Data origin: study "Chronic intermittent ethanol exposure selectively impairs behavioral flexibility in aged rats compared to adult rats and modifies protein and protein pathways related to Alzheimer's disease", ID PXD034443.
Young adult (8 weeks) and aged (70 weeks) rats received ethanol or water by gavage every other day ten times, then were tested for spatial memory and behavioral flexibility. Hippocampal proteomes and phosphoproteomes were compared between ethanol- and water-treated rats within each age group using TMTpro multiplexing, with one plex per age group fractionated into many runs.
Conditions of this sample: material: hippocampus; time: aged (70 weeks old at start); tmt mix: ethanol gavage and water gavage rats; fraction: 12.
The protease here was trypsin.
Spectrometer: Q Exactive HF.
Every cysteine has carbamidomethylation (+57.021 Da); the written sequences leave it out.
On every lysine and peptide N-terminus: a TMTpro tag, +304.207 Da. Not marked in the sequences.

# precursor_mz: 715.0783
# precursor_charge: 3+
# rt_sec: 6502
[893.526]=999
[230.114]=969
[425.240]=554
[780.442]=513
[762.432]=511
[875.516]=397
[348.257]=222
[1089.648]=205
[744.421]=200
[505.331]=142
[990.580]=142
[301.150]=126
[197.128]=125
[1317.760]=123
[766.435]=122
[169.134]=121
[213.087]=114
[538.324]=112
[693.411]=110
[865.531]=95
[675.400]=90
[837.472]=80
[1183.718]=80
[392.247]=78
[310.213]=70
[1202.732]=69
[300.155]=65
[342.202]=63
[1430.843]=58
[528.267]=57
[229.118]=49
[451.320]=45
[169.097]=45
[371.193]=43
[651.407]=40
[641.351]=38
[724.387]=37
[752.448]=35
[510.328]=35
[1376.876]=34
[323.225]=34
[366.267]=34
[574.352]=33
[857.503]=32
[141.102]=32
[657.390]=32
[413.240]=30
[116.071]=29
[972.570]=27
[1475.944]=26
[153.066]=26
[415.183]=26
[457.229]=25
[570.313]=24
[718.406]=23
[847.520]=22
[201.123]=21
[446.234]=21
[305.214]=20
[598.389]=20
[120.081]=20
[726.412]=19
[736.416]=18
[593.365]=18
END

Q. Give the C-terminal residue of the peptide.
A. N (asparagine).

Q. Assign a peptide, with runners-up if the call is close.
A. SISTSLPVLDLIDAIAPN
Match probability: 0.99

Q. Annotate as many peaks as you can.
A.
int AP-CO 141.102
int AP 169.097
int PV-CO 169.134
int PV 197.128
int IS 201.123
y2-NH3 213.087
int LD 229.118
y2 230.114
int IDA 300.155
y3 301.150
cleaved tag 305.214
int LPV 310.213
int LDL 342.202
int DAIA 371.193
b1 392.247
int LIDA 413.240
int PVLD 425.240
int DLID 457.229
b2 505.331
int PVLDL 538.324
b3-H2O 574.352
int PVLDLI 651.407
b4-H2O 675.400
b4 693.411
a5 752.448
b5-H2O 762.432
b5 780.442
a6 865.531
b6-H2O 875.516
b6 893.526
b7-H2O 972.570
b7 990.580
b8 1089.648
b9 1202.732
b10 1317.760
b11 1430.843

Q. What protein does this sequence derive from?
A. Plastin 1 (Pls1, A0A0G2QC04), residues 554 to 571 (not unique: other genes encoding it, 1).

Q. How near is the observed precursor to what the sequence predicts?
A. The calculated m/z is 715.0776, so the error is +1.0 ppm.

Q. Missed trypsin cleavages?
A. Zero.